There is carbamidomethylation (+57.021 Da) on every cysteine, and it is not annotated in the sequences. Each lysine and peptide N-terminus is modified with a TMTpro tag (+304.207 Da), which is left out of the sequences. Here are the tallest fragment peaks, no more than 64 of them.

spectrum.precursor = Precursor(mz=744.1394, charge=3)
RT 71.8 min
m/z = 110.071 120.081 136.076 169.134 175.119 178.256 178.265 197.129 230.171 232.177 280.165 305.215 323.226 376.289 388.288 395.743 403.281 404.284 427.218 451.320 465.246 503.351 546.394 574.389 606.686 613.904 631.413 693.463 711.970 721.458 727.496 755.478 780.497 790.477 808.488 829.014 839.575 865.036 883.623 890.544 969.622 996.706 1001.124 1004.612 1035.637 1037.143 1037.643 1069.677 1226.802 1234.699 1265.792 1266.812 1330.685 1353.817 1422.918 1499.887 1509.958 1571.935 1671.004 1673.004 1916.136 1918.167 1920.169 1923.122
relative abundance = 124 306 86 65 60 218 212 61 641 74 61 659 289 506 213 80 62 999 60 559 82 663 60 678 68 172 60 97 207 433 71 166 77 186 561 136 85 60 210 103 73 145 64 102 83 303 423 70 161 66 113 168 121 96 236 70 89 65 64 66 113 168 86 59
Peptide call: VVAFSPVTELKK 0.99
PTMs: only the fixed ones
Elemental formula: C86[13C]21H179N17[15N]6O26
Calculated mass: 2229.3918 Da
Intensity explained: 62%
Bonds covered: 9 of 11
Source protein: ATP-dependent 6-phosphofructokinase, liver type (Pfkl, P12382)
Species: Mus musculus
Order not fixed by the main ion series: P6-V7, T8-E9
Labelled peaks: [(120.08, "imm(F)"), (169.13, "internal-PV-CO"), (197.13, "internal-PV"), (305.22, "whole tag"), (376.29, "a1"), (404.28, "b1"), (427.22, "internal-PVTE"), (451.32, "y1"), (503.35, "b2"), (546.39, "a3"), (574.39, "b3"), (613.90, "y5 2+"), (693.46, "a4"), (711.97, "y7 2+"), (721.46, "b4"), (755.48, "y8 2+"), (780.50, "a5"), (790.48, "b5-H2O"), (808.49, "b5"), (829.01, "y9 2+"), (883.62, "y2"), (890.54, "b11 2+"), (996.71, "y3"), (1004.61, "b7"), (1226.80, "y5"), (1234.70, "b9"), (1422.92, "y7"), (1509.96, "y8")]

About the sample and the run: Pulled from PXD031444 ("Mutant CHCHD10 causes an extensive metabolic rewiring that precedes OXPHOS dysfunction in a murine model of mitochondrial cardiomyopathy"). The material is from Mus musculus. The sample: material: heart. For digestion, trypsin was used. The mass spectrometer used was Orbitrap Fusion Lumos, with HCD as the fragmentation method.